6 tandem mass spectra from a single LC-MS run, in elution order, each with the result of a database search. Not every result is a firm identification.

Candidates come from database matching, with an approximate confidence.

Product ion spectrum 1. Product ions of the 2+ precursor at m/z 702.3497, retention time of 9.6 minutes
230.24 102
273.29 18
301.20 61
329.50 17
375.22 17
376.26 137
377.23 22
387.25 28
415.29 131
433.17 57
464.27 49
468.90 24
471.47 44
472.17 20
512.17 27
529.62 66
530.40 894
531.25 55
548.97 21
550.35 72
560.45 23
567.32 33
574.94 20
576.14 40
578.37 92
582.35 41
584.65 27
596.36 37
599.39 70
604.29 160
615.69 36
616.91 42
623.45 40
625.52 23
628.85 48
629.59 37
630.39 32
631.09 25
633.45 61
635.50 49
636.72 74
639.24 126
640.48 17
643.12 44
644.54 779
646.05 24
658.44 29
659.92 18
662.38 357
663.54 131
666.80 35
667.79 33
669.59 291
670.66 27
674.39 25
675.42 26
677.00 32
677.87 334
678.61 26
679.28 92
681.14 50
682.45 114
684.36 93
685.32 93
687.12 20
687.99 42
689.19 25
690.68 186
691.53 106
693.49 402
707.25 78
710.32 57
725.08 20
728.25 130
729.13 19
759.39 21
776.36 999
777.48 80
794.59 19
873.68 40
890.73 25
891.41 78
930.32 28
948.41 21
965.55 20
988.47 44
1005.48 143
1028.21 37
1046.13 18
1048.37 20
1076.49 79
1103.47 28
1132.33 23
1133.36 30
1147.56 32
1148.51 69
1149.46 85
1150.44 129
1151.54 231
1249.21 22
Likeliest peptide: (+229.16)-ANYES(+79.97)PGK(+229.16) (confidence 0.99)
Monoisotopic mass: 1402.6899 Da | Matched intensity: 40% | Bonds covered: 6 of 7 | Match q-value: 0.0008 | Order not shown by the fragments: P6-G7
Peak labels: 273.29 [a(1)] | 301.20 [b(1)] | 376.26 [y(1)] | 377.23 [y(1) 13C] | 387.25 [a(2)] | 415.29 [b(2)] | 530.40 [y(3)] | 531.25 [y(3) 13C] | 550.35 [a(3)] | 560.45 [b(3)-H2O] | 578.37 [b(3)] | 599.39 [y(4)-H3PO4] | 679.28 [y(4)-H2O or a(4)] | 693.49 [precursor-H2O²⁺] | 707.25 [b(4)] | 728.25 [y(5)-H3PO4] | 729.13 [y(5)-H3PO4 13C] | 776.36 [b(5)-H3PO4] | 777.48 [b(5)-H3PO4 13C] | 891.41 [y(6)-H3PO4] | 1005.48 [y(7)-H3PO4] | 1103.47 [y(7)]

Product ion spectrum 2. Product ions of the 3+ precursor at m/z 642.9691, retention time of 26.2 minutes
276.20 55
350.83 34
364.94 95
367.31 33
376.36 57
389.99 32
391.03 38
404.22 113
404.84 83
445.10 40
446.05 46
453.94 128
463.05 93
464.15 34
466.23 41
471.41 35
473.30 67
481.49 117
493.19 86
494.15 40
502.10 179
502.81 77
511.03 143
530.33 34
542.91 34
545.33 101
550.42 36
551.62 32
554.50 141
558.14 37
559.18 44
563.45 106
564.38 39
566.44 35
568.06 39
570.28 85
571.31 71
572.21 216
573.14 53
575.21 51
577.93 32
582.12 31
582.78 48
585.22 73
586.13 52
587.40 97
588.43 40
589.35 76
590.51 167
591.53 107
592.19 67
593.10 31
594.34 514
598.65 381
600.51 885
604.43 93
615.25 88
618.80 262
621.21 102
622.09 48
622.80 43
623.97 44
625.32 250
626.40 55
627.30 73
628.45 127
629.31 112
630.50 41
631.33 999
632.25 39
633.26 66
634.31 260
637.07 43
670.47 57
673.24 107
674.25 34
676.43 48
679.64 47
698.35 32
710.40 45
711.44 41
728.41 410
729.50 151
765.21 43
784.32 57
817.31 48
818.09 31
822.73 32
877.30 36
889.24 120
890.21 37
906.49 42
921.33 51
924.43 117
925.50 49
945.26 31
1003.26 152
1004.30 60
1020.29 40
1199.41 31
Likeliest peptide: (+229.16)-QIVGTPVNSEDS(+79.97)DTR (confidence 0.70); or (+229.16)-QIVGTPVNS(+79.97)EDSDTR (confidence 0.25)
Too few site-determining ions to place the modification firmly.
Peak labels (first sequence): 276.20 [y(2)] | 445.10 [y(7)²⁺] | 453.94 [b(7)-H2O²⁺] | 463.05 [b(7)²⁺] | 471.41 [b(2)] | 493.19 [y(8)-H2O²⁺] | 502.10 [y(8)²⁺] | 511.03 [b(8)-H2O²⁺] | 554.50 [b(9)-H2O²⁺] | 558.14 [y(4)] | 563.45 [b(9)²⁺] | 570.28 [b(3)] | 575.21 [y(5)-H3PO4] | 600.51 [y(10)²⁺] | 618.80 [b(10)-H2O²⁺] | 627.30 [b(4)] | 673.24 [y(5)] | 674.25 [y(5) 13C] | 710.40 [b(5)-H2O] | 728.41 [b(5)] | 729.50 [b(5) 13C] | 889.24 [y(7)] | 890.21 [y(7) 13C] | 906.49 [b(7)-H2O] | 924.43 [b(7)] | 925.50 [b(7) 13C] | 1003.26 [y(8)] | 1199.41 [y(10)]

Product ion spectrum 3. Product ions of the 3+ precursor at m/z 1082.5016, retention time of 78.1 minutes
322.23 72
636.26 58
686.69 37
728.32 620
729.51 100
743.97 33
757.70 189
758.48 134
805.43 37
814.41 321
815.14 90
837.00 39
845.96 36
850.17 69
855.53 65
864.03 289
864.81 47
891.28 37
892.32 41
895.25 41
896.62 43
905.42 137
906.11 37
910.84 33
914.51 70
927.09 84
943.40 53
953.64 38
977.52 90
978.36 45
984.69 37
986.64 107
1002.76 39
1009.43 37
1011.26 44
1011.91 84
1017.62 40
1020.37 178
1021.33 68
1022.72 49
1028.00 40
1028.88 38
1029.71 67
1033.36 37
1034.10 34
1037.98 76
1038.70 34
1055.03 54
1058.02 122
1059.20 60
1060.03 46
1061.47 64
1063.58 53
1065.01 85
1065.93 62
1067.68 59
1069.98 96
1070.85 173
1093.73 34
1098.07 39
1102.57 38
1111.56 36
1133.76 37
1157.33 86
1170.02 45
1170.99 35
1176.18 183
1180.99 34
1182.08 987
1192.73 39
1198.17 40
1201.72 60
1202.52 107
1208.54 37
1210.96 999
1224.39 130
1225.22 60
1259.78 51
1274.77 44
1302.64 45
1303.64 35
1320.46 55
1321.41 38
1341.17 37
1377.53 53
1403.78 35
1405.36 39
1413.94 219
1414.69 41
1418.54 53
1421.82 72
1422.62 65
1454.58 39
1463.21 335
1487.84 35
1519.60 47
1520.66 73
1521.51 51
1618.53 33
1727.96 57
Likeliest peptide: (+229.16)-GQVTLYEHNNELVTGSSYES(+79.97)PPPDFR (confidence 0.90); or (+229.16)-GQVTLYEHNNELVTGSS(+79.97)YESPPPDFR (confidence 0.05)
Too few site-determining ions to place the modification firmly.
Monoisotopic mass: 3244.4917 Da | Matched intensity: 43% | Bonds covered: 10 of 25 | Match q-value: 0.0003 | Order not shown by the fragments: G1-Y6, N9-E11, G15-S16, S17-Y18, S20-R26
Peak labels (first sequence): 728.32 [y(6) or b(5)] | 757.70 [b(11)²⁺] | 814.41 [b(12)²⁺] | 864.03 [b(13)²⁺] | 891.28 [b(6)] | 895.25 [y(7)] | 905.42 [b(14)-H2O²⁺ or y(23)-H2O³⁺] | 914.51 [b(14)²⁺] | 977.52 [b(16)-H2O²⁺] | 986.64 [b(16)²⁺] | 1020.37 [b(7)] | 1021.33 [b(7) 13C] | 1111.56 [b(18)²⁺] | 1157.33 [b(8)] | 1176.18 [b(19)²⁺] | 1210.96 [b(20)-H3PO4²⁺ or y(21)-H3PO4²⁺] | 1320.46 [y(12)-H3PO4] | 1321.41 [y(12)-H3PO4 13C] | 1413.94 [b(24)-H3PO4²⁺] | 1418.54 [y(12)] | 1519.60 [y(13)] | 1520.66 [y(14)-H3PO4] | 1521.51 [y(14)-H3PO4 13C] | 1618.53 [y(14)]

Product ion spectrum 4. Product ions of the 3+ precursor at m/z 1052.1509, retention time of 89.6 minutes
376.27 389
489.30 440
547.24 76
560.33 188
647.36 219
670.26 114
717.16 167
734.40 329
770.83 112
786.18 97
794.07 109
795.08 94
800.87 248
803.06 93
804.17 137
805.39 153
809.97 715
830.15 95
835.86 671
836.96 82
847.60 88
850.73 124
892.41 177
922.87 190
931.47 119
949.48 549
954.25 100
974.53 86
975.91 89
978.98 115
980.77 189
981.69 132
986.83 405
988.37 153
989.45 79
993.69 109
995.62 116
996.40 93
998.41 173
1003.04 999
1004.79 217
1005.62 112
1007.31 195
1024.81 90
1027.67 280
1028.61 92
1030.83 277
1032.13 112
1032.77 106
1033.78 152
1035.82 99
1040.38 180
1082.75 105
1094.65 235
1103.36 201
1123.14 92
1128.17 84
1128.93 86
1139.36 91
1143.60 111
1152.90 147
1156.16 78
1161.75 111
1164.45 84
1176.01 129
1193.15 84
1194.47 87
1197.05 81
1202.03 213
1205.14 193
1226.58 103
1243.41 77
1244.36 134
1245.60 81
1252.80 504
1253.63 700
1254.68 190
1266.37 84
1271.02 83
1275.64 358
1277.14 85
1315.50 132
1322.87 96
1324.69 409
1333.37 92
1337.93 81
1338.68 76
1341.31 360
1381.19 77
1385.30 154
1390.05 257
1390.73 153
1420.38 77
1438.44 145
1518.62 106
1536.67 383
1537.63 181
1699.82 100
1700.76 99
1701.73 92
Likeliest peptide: (+229.16)-SDDGLST(+79.97)ASS(+79.97)PEPGTSDLVGSASSALK(+229.16) (confidence 0.40); or (+229.16)-SDDGLSTAS(+79.97)S(+79.97)PEPGTSDLVGSASSALK(+229.16) (confidence 0.35); or (+229.16)-SDDGLS(+79.97)TASS(+79.97)PEPGTSDLVGSASSALK(+229.16) (confidence 0.15); or (+229.16)-SDDGLST(+79.97)AS(+79.97)SPEPGTSDLVGSASSALK(+229.16) (confidence 0.05)
Too few site-determining ions to place the modification firmly.
Peak labels (first sequence): 376.27 [y(1)] | 489.30 [y(2)] | 547.24 [b(3)] | 560.33 [y(3)] | 647.36 [y(4)] | 734.40 [y(5)] | 805.39 [y(6)] | 809.97 [y(15)²⁺] | 847.60 [b(15)-H3PO4²⁺] | 892.41 [y(7)] | 922.87 [y(17)²⁺] | 949.48 [y(8)] | 988.37 [b(17)-H2O²⁺] | 1004.79 [b(18)-H3PO4²⁺] | 1103.36 [b(19)²⁺] | 1143.60 [y(10)-H2O] | 1161.75 [y(10)] | 1202.03 [b(22)-H2O²⁺] | 1324.69 [b(25)-H2O²⁺] | 1341.31 [b(26)-H3PO4²⁺] | 1381.19 [b(26)-H2O²⁺] | 1390.05 [b(26)²⁺] | 1536.67 [b(12)] | 1537.63 [b(12) 13C]

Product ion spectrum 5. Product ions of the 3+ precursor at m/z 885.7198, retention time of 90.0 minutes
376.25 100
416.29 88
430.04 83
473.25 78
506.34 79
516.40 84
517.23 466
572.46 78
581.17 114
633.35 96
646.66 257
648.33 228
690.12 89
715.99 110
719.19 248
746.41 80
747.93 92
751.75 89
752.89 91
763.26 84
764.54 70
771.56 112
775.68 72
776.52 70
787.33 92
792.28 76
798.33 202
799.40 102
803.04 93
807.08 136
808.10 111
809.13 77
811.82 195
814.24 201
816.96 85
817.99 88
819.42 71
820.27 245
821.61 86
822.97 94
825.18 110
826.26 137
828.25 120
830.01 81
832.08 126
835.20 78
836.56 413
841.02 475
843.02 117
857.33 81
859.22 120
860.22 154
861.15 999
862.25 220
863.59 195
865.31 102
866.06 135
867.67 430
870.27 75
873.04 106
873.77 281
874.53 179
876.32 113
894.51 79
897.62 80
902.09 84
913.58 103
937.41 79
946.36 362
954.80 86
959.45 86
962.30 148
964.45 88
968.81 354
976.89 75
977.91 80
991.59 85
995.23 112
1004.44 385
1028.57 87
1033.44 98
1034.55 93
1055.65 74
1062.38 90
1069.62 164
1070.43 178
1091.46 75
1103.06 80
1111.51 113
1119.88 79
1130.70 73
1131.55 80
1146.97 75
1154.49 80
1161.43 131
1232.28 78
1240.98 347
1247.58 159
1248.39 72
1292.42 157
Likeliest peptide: (+229.16)-EEEELSSQMSS(+79.97)FNEAMTQIR (confidence 0.80); or (+229.16)-EEEELSSQMS(+79.97)SFNEAMTQIR (confidence 0.15)
Too few site-determining ions to place the modification firmly.
Peak labels (first sequence): 416.29 [y(3)] | 517.23 [y(4)] | 648.33 [y(5)] | 719.19 [y(6)] | 747.93 [y(12)²⁺] | 798.33 [b(12)-H3PO4²⁺] | 811.82 [y(13)²⁺] | 859.22 [b(5)] | 946.36 [b(6)] | 962.30 [y(8)] | 968.81 [b(14)²⁺] | 1004.44 [b(15)²⁺] | 1033.44 [b(7)] | 1091.46 [y(9)-H2O] | 1161.43 [b(8)] | 1240.98 [b(19)²⁺] | 1292.42 [b(9)]

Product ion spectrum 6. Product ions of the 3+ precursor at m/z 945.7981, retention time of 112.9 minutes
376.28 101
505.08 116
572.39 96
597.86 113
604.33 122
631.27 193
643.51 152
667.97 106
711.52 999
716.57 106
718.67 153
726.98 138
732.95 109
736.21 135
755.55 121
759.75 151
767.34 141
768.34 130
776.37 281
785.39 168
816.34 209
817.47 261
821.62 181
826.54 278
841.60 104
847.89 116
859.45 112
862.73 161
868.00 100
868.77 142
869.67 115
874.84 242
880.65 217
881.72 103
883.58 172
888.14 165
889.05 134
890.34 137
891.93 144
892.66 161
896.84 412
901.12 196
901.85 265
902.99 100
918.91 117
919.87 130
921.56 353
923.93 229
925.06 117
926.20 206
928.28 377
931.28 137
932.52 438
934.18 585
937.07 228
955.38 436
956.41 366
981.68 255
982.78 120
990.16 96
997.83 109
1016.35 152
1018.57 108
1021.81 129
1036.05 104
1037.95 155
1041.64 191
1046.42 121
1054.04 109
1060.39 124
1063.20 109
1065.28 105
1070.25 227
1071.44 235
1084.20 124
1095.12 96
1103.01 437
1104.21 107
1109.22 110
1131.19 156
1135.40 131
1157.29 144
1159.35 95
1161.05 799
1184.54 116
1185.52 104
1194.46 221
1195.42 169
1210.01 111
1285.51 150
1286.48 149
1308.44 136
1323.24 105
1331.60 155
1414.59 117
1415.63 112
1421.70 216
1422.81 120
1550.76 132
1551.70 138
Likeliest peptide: (+229.16)-VVELDT(+79.97)LDNLETNDPNLDDLLR (confidence 0.99)
Monoisotopic mass: 2834.3790 Da | Matched intensity: 31% | Bonds covered: 10 of 21 | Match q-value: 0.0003 | Order not shown by the fragments: V1-D5, T6-D8, P15-N16, D18-R22
Peak labels: 631.27 [y(5)] | 643.51 [y(11)²⁺] | 711.52 [b(10)²⁺] | 726.98 [b(11)-H3PO4²⁺] | 785.39 [b(5)] | 821.62 [y(14)²⁺] | 826.54 [b(12)²⁺] | 883.58 [b(13)²⁺] | 891.93 [b(14)-H3PO4²⁺] | 955.38 [y(8)] | 1046.42 [b(16)²⁺] | 1054.04 [b(17)-H3PO4²⁺] | 1070.25 [y(9)] | 1103.01 [b(17)²⁺] | 1184.54 [y(10)] | 1185.52 [y(10) 13C] | 1194.46 [b(8)] | 1195.42 [b(8) 13C] | 1285.51 [y(11)] | 1286.48 [y(11) 13C] | 1308.44 [b(9)] | 1414.59 [y(12)] | 1415.63 [y(12) 13C] | 1421.70 [b(10)] | 1422.81 [b(10) 13C] | 1550.76 [b(11)] | 1551.70 [b(11) 13C]

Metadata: Taxon: Homo sapiens. The study examines how short (3 h) amino acid withdrawal remodels the phosphoproteome of cytosolic and nuclear fractions of HEK293T cells. Fractionated samples from fed and starved cells were combined by TMT labelling, enriched for phosphopeptides and split into high-pH fractions. Recorded for this sample: strain: HEK293T; material: cells; extract: phosphopeptide enrichment (Fe-NTA); fraction: 4. Digest: trypsin. Tandem mass spectra were obtained on Orbitrap Fusion Lumos by means of CID fragmentation. Low-resolution MS/MS; allow 0.5 m/z on fragment masses.